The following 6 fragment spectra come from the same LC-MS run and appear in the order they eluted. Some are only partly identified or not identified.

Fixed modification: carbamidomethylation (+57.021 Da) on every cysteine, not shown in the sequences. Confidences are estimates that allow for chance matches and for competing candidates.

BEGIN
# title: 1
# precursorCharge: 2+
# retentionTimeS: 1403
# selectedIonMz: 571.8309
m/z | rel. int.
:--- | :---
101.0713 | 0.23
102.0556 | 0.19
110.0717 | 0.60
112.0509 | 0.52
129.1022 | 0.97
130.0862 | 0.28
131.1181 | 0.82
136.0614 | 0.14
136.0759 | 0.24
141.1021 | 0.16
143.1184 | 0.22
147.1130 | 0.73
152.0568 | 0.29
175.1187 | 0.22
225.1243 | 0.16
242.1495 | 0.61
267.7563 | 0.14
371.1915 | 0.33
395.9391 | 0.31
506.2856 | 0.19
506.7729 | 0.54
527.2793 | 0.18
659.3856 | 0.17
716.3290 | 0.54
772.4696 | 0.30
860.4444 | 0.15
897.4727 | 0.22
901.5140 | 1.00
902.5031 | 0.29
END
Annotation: 147.1130 -> y1 +K; 659.3856 -> y5; 772.4696 -> y6 +I; 901.5140 -> y7 +E; 242.1495 -> b2 +LQ; 371.1915 -> b3 +E; 897.4727 -> b7; 129.1022 -> y1-18; 130.0862 -> y1-17; 506.2856 -> y8-18^2; 506.7729 -> y8-17^2; 225.1243 -> b2-17; 101.0713 -> Imm-Q; 102.0556 -> Imm-E
Putative IDs: {"LQEIQREVK": "highly likely, 90%"}
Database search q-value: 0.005; Source protein: BAG family molecular chaperone regulator 5 (Bag5, Q8CI32); Organism: Mus musculus

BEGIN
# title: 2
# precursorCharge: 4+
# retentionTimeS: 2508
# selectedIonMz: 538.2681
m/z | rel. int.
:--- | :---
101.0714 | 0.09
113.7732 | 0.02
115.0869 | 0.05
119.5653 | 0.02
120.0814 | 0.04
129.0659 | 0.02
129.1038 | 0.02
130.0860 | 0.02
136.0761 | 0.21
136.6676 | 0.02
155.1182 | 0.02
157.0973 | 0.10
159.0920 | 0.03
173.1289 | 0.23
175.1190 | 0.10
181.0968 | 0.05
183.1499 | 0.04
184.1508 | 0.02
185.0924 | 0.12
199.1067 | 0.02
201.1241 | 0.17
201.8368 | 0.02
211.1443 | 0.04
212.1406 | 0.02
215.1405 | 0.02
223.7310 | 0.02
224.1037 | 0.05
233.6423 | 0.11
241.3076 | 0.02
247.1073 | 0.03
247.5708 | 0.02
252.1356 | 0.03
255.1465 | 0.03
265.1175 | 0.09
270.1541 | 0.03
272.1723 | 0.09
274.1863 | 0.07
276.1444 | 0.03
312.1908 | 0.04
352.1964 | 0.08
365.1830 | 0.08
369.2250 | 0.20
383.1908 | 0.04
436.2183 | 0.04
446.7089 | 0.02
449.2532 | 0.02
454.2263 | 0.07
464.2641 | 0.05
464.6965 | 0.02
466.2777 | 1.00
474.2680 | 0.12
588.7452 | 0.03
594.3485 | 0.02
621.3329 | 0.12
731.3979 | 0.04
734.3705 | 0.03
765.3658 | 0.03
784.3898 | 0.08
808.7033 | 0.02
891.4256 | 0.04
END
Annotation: no ion series assigned
Putative IDs: none found

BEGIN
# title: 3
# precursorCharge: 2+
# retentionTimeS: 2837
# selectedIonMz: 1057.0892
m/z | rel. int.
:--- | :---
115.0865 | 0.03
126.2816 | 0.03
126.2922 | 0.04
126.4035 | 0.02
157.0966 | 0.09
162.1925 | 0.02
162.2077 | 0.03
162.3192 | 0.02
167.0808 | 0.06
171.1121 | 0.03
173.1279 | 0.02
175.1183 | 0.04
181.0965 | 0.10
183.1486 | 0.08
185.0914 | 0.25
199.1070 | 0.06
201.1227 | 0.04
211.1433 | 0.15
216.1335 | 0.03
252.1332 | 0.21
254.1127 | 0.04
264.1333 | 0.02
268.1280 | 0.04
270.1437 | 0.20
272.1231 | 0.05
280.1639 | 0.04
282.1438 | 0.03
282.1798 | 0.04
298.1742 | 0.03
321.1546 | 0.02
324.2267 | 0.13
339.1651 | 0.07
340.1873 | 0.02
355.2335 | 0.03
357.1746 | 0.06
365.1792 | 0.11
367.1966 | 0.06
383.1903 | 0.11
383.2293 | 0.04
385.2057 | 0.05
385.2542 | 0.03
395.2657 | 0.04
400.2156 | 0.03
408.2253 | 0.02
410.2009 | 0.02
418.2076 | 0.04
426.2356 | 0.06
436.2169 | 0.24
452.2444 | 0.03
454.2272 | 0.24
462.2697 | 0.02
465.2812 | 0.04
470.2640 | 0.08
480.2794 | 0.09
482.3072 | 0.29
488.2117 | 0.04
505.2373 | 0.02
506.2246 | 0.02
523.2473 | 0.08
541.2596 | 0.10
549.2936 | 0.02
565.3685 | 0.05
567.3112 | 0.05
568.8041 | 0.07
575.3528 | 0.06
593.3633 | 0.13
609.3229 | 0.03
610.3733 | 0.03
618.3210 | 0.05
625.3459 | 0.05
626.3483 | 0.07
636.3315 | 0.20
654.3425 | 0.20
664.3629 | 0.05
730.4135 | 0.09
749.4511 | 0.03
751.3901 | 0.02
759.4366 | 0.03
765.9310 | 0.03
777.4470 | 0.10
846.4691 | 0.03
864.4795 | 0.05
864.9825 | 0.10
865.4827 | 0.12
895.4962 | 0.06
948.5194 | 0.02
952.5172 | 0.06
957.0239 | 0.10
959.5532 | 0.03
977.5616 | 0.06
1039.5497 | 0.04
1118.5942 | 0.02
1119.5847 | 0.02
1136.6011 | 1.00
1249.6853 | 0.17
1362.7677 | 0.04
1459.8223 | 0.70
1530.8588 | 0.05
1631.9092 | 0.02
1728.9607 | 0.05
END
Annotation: 175.1183 -> y1 +R; 385.2542 -> y3 +PL; 482.3072 -> y4 +P; 895.4962 -> y8; 952.5172 -> y9 +G; 1039.5497 -> y10 +S; 1136.6011 -> y11 +P; 568.8041 -> y11^2; 1249.6853 -> y12 +L; 625.3459 -> y12^2; 1362.7677 -> y13 +I; 1459.8223 -> y14 +P; 730.4135 -> y14^2; 1530.8588 -> y15 +A; 765.9310 -> y15^2; 1631.9092 -> y16 +T; 1728.9607 -> y17 +P; 864.9825 -> y17^2; 957.0239 -> y19^2 +PS; 201.1227 -> b2 +LS; 298.1742 -> b3 +P; 385.2057 -> b4 +S; 654.3425 -> b7 +PTA; 751.3901 -> b8 +P; 864.4795 -> b9 +I; 977.5616 -> b10 +L; 465.2812 -> y4-17; 1118.5942 -> y11-18; 1119.5847 -> y11-17; 948.5194 -> y19-17^2; 280.1639 -> b3-18; 367.1966 -> b4-18; 636.3315 -> b7-18; 846.4691 -> b9-18; 959.5532 -> b10-18; 173.1279 -> a2; 626.3483 -> a7; 157.0966 -> SP-28 internal; 167.0808 -> SP-18 internal; 171.1121 -> PT-28 internal; 181.0965 -> PT-18 internal; 183.1486 -> PI-28 internal; 185.0914 -> SP internal; 199.1070 -> PT internal; 211.1433 -> PI internal; 252.1332 -> PTA-18 internal; 254.1127 -> SPS-18 internal; 264.1333 -> PSP-18 internal; 270.1437 -> PTA internal; 272.1231 -> SPS internal; 282.1438 -> PSP internal; 282.1798 -> API internal; 324.2267 -> PIL internal; 339.1651 -> PSGP internal; 357.1746 -> SPTA internal; 383.1903 -> PSPT internal; 383.2293 -> TAPI internal; 395.2657 -> APIL internal; 454.2272 -> PSPTA internal; 480.2794 -> PTAPI internal; 593.3633 -> PTAPIL internal; 865.4827 -> y17^2 M+1
Putative IDs: {"LSPSPTAPILPSGPSTQPPLR": "almost certain, 99%"}
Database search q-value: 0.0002; Source protein: Gag-Pol polyprotein (Mela, P70355); Organism: Mus musculus

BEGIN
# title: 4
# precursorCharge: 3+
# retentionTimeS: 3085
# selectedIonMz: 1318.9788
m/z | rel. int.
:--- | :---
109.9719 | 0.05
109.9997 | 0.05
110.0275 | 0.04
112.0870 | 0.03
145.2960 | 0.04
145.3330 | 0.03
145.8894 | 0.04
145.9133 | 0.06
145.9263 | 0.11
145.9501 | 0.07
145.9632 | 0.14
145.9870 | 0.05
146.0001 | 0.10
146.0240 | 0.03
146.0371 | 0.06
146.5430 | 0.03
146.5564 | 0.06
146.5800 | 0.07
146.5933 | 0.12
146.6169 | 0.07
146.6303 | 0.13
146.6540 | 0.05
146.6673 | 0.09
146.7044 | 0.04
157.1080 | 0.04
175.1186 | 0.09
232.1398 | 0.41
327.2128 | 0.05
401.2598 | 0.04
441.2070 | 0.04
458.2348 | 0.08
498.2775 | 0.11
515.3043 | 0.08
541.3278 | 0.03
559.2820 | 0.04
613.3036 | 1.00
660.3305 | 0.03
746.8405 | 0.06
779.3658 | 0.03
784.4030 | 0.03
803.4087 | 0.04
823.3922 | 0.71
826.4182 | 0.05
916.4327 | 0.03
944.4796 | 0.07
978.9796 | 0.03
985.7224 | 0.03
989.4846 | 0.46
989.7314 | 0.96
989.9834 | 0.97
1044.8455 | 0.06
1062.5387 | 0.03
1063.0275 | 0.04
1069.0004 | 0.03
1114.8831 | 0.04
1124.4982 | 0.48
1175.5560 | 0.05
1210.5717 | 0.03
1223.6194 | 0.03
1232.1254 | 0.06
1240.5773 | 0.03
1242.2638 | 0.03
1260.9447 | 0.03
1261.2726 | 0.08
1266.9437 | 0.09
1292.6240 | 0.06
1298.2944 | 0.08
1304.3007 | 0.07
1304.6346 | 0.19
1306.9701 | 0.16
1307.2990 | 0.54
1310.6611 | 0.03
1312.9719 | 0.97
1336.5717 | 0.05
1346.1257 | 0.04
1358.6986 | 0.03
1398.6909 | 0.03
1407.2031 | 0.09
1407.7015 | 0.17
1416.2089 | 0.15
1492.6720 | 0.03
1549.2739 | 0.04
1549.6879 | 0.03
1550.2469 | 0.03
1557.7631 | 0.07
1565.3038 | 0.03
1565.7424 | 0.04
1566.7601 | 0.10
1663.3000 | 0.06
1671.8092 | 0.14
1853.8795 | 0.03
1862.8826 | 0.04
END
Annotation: 175.1186 -> y1 +R; 232.1398 -> y2 +G; 458.2348 -> y4 +PE; 559.2820 -> y5 +T; 660.3305 -> y6 +T; 823.3922 -> y7 +Y; 1124.4982 -> y9 +WD; 1336.5717 -> y11 +PD; 1492.6720 -> y12 +R; 746.8405 -> y12^2; 916.4327 -> y15^2 +PLE; 1069.0004 -> y18^2 +SAF; 1175.5560 -> y20^2 +VN; 1671.8092 -> y29^2; 327.2128 -> b3 +AVR; 498.2775 -> b5 +GN; 613.3036 -> b6 +D; 826.4182 -> b8 +GR; 803.4087 -> b15^2; 1062.5387 -> b20^2; 1232.1254 -> b23^2 +PLE; 1358.6986 -> b25^2 +RP; 1416.2089 -> b26^2 +D; 1566.7601 -> b28^2 +WD; 157.1080 -> y1-18; 441.2070 -> y4-17; 1663.3000 -> y29-17^2; 944.4796 -> b18-18^2; 1407.2031 -> b26-18^2; 1407.7015 -> b26-17^2; 1557.7631 -> b28-18^2; 1853.8795 -> b33-17^2; 1312.9719 -> precursor-18^3; 112.0870 -> Imm-R-17
Putative IDs: {"AVRGNDGRPTQLPNEVNSAFPLERPDWDYTTPEGR": "almost certain, 99%"}
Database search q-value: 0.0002

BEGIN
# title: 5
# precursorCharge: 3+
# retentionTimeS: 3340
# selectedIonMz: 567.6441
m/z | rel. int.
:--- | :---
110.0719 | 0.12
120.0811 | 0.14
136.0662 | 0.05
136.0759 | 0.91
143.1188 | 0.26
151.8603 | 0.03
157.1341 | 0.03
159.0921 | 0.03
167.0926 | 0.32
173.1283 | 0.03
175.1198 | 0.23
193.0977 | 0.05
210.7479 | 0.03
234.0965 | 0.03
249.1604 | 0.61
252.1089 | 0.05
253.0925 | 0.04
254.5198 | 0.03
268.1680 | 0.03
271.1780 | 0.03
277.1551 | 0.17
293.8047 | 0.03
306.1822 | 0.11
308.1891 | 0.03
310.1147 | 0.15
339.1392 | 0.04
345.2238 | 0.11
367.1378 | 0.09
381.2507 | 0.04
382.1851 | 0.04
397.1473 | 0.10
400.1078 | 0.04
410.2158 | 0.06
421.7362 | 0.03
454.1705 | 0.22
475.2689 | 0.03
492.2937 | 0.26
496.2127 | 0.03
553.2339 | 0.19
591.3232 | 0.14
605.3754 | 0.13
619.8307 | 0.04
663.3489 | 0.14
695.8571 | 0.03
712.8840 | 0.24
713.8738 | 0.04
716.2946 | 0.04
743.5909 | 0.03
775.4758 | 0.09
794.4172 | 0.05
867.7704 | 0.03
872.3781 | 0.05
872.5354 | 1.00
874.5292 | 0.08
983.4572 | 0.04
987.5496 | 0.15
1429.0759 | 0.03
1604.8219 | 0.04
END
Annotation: no ion series assigned
Putative IDs: no peptide assigned

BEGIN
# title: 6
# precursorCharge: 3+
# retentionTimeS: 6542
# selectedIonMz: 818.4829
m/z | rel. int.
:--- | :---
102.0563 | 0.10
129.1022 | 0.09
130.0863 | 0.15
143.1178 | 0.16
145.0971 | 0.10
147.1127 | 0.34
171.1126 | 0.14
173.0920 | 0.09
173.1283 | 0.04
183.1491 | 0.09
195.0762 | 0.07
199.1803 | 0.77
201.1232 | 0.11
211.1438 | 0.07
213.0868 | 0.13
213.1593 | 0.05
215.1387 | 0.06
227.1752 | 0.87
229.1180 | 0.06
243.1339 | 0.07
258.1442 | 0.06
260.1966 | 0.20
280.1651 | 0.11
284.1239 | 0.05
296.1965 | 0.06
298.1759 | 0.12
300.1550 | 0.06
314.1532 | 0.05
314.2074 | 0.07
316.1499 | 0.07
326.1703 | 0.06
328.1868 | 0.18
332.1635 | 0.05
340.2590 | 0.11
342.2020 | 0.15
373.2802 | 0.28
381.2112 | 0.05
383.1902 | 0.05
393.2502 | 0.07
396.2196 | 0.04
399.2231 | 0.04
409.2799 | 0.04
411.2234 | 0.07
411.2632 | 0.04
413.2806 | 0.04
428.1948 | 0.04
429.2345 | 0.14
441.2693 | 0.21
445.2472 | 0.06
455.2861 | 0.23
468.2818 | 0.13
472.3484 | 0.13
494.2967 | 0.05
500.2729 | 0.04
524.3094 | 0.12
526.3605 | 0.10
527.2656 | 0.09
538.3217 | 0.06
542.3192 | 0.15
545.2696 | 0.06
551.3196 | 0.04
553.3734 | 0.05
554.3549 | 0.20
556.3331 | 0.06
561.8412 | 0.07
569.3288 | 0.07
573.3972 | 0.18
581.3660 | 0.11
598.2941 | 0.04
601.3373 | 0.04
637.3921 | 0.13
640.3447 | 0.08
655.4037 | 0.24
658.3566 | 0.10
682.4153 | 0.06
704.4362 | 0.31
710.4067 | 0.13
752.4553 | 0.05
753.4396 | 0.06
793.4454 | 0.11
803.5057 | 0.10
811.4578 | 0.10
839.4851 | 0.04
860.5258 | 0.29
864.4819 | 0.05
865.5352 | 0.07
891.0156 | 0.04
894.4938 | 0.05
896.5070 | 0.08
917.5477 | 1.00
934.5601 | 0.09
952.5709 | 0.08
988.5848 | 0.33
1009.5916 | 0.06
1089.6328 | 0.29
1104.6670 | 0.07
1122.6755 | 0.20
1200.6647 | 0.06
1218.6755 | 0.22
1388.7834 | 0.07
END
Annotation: no ion series assigned
Putative IDs: no confident match

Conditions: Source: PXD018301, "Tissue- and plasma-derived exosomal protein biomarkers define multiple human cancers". Species listed for the study: Homo sapiens and Mus musculus. The study profiles the proteome of exosomes and exomeres from cancer cell lines, tissue explants, plasma and other bodily fluids to find pan-exosome markers and cancer-specific exosomal protein biomarkers. Exosomes from conditioned media were isolated by sequential centrifugation and 100,000 xg ultracentrifugation; proteins were reduced, alkylated, and digested with LysC/trypsin, desalted on C18, and analysed by nano-LC-MS/MS on Q Exactive instruments. The sample: strain: AsPC-1 (pancreatic cancer cell line); material: exosomes from cell culture supernatant; extract: sequential ultracentrifugation, tryptic digest. The proteins underwent trypsin digestion. Method used for fragmentation: HCD.